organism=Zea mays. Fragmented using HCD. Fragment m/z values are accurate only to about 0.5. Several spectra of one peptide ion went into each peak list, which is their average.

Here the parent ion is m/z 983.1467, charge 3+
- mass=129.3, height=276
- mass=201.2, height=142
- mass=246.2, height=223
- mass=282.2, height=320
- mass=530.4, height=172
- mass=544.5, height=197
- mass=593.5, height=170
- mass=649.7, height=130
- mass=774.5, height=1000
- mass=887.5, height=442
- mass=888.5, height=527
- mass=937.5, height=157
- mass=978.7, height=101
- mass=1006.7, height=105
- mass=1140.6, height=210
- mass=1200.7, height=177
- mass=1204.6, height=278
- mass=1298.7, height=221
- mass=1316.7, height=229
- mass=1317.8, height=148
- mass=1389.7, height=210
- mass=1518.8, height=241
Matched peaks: 246.2 -> y2, 774.5 -> y6, 888.5 -> y7, 1389.7 -> y12, 1518.8 -> y13, 649.7 -> y17^3, 282.2 -> b3, 887.5 -> b8, 1316.7 -> b12, 1298.7 -> b12-H2O, 1317.8 -> b12 M+1
Interpretation: GHSYSEIINESVIESVDSLNLFMHAR
Estimated probability: 0.90
Cleavages seen: 9 of 25
Order not shown by the fragments: G1-S3, Y4-I8, E10-V12, S15-L19, L21-H24, A25-R26